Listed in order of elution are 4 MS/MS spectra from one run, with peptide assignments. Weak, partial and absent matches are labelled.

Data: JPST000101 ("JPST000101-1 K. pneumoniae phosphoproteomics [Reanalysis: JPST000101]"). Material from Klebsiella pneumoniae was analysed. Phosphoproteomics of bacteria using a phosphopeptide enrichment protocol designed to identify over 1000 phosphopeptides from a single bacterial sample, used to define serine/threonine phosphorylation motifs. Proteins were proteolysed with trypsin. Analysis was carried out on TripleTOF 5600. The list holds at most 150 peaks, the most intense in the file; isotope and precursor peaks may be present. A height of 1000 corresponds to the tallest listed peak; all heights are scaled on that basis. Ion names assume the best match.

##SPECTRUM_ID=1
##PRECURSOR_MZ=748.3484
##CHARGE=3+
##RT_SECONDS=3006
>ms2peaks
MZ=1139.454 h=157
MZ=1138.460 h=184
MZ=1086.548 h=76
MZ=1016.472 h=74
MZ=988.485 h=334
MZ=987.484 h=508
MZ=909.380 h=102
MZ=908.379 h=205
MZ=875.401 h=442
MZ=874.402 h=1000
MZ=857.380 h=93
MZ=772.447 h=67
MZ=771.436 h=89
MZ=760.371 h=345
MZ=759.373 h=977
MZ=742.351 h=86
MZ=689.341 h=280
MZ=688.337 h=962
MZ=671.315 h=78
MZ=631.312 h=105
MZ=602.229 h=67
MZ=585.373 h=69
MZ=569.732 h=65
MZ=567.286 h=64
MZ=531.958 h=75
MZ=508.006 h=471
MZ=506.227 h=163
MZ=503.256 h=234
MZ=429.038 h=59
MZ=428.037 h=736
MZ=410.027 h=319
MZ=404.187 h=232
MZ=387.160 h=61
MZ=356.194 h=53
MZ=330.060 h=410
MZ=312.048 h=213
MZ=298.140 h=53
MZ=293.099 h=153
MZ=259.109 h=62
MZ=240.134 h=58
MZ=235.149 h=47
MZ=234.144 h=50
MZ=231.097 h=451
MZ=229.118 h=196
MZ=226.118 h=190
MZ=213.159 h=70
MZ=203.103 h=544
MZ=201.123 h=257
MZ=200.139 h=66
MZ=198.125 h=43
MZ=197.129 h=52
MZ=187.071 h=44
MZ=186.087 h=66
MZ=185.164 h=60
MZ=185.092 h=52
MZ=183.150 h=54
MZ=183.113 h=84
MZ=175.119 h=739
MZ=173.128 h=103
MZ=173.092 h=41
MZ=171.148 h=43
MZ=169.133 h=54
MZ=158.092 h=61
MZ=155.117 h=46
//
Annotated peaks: 175.119 is y1, 404.187 is y3, 503.256 is y4, 631.312 is y5, 688.337 is y6, 759.373 is y7, 874.402 is y8, 987.484 is y9, 1086.548 is y10, 231.097 is b2, 158.092 is y1-NH3, 387.160 is y3-NH3, 671.315 is y6-NH3, 857.380 is y8-NH3, 1138.460 is b10-H2O, 569.732 is b10-H2O(2+), 203.103 is a2, 173.128 is TV-CO internal, 183.113 is TV-H2O internal, 185.164 is VL-CO internal, 186.087 is GQ internal, 187.071 is DA internal, 201.123 is TV internal, 213.159 is VL internal, 229.118 is LD internal, 356.194 is AGQV internal, 506.227 is FDKD internal, 689.341 is y6 iso1, 760.371 is y7 iso1, 875.401 is y8 iso1, 988.485 is y9 iso1, 1139.454 is b10-H2O iso1
Proposed peptide: TEFDKDN(deam)GFTVLDAGQVNDR via the M+1 peak (probable)
Modifications: deamidation on N7 | Calculated mass: 2241.0186 Da

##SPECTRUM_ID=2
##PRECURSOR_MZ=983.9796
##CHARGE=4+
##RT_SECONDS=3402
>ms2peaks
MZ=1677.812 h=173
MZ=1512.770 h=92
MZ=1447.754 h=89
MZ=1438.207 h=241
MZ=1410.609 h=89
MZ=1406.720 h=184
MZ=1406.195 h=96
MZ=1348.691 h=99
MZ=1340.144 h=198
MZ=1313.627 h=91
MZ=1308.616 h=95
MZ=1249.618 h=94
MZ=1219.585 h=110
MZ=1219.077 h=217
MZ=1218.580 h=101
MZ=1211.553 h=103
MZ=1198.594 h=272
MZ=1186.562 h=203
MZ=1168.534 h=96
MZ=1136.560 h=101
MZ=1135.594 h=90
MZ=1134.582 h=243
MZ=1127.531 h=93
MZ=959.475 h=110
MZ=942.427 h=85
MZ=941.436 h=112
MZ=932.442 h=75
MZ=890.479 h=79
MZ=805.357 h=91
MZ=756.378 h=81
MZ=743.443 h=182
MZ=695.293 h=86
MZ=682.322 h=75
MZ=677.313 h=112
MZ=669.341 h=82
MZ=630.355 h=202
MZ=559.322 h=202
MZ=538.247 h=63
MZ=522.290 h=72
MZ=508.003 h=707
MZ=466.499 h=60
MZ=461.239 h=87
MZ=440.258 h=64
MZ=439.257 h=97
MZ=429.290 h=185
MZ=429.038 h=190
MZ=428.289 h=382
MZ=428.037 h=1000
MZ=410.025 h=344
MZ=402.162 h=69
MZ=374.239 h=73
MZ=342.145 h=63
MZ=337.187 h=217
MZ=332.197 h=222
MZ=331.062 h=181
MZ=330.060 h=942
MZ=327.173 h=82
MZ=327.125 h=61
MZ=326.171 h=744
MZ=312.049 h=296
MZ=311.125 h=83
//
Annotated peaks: no assignments
Proposed peptide: no peptide assigned

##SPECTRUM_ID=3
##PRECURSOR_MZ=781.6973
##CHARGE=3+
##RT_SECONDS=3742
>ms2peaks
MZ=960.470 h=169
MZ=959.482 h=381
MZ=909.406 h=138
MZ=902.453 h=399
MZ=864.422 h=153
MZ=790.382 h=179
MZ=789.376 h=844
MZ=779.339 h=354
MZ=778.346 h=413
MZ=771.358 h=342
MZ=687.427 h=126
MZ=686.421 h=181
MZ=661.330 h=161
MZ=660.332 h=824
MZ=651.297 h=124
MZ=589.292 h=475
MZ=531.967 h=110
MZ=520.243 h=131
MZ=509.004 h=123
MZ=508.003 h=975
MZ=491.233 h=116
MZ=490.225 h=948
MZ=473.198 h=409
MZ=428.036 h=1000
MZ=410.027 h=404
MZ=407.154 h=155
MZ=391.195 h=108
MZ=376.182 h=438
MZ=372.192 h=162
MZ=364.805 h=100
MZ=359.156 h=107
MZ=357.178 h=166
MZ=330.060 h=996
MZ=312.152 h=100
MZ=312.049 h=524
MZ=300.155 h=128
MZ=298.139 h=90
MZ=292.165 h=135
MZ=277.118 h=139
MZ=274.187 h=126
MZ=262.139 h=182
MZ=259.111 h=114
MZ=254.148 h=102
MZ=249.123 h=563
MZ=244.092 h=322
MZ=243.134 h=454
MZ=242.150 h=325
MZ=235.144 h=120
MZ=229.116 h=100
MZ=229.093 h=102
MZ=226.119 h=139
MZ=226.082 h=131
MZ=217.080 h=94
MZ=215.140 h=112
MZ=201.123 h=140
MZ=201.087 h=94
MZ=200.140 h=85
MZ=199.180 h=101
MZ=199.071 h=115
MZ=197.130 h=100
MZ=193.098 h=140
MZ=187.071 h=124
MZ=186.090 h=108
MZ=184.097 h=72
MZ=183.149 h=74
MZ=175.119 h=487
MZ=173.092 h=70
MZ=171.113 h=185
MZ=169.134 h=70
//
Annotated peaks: 262.139 is y2, 376.182 is y3, 490.225 is y4, 589.292 is y5, 660.332 is y6, 789.376 is y7, 902.453 is y8, 959.482 is y9, 277.118 is b2, 359.156 is y3-NH3, 473.198 is y4-NH3, 771.358 is y7-H2O, 259.111 is b2-H2O, 372.192 is b3-H2O, 778.346 is b6-H2O, 249.123 is a2, 171.113 is GL internal, 173.092 is EA-CO internal, 199.071 is TD-H2O internal, 201.087 is EA internal, 215.140 is LE-CO internal, 217.080 is TD internal, 226.082 is EN-H2O internal, 229.093 is NN internal, 243.134 is LE internal, 244.092 is EN internal, 300.155 is GLE internal, 357.178 is LEN internal, 391.195 is NYL internal, 407.154 is ENY internal, 520.243 is LENY internal, 491.233 is y4 iso1, 661.330 is y6 iso1, 790.382 is y7 iso1
Proposed peptide: EFLENYLMTDQGLEAVNNDK (probable)
Modifications: none | Calculated mass: 2342.0736 Da | Precursor error: -1.5 ppm

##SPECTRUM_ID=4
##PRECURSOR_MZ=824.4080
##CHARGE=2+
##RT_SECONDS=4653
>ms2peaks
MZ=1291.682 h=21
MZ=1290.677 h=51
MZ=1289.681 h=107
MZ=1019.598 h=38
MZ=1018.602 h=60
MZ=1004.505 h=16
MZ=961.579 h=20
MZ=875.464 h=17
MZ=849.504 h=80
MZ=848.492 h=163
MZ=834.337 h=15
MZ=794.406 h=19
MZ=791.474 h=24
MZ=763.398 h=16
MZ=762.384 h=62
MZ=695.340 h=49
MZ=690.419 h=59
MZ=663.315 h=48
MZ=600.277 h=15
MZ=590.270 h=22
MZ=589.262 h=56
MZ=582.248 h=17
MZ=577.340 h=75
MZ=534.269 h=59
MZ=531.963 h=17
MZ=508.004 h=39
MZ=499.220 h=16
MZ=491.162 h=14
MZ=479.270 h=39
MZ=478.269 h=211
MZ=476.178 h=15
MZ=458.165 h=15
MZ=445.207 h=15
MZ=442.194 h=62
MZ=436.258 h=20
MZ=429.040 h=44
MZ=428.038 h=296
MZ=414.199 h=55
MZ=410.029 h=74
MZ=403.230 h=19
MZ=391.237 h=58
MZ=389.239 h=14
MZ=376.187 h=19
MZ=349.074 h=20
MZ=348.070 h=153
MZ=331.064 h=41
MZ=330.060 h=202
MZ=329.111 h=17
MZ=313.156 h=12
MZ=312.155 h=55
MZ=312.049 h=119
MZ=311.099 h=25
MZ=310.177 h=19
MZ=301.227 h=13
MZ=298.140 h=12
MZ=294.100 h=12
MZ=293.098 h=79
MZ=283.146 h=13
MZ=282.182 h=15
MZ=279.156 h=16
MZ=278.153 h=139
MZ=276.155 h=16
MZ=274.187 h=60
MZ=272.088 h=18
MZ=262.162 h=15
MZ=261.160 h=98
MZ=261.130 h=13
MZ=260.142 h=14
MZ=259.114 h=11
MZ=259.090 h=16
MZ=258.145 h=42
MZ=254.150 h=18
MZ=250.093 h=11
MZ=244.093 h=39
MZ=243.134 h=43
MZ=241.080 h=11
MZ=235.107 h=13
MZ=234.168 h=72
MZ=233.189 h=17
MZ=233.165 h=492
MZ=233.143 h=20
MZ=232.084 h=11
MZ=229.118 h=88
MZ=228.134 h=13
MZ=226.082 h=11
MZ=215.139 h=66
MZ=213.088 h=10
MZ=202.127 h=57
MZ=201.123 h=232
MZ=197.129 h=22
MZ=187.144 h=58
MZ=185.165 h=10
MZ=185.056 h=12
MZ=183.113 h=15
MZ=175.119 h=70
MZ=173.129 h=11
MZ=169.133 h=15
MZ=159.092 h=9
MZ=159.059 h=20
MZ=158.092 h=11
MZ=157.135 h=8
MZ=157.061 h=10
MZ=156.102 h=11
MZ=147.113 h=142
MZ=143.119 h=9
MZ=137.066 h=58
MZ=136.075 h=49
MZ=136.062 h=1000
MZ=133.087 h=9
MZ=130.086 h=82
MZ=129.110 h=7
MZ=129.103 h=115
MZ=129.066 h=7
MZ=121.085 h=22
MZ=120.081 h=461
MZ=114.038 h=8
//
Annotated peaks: 147.113 is y1, 278.153 is y2, 391.237 is y3, 478.269 is y4, 577.340 is y5, 690.419 is y6, 791.474 is y7, 848.492 is y8, 961.579 is y9, 1018.602 is y10, 261.160 is b2, 376.187 is b3, 129.103 is y1-H2O, 130.086 is y1-NH3, 260.142 is y2-H2O, 261.130 is y2-NH3, 1289.681 is y13-H3PO4, 445.207 is b4-H3PO4, 589.262 is b6-H3PO4, 233.165 is a2, 228.134 is GLG internal, 258.145 is SGL internal, 120.081 is immonium F, 121.085 is immonium F iso1, 234.168 is a2 iso1, 262.162 is b2 iso1, 279.156 is y2 iso1, 479.270 is y4 iso1, 590.270 is b6-H3PO4 iso1, 1019.598 is y10 iso1, 1290.677 is y13-H3PO4 iso1, 1291.682 is y13-H3PO4 iso2
Proposed peptide: FIDS(ph)SGLGTLVSLMK (uncertain); alternatively FIDSS(ph)GLGTLVSLMK (uncertain)
The fragments leave the site open.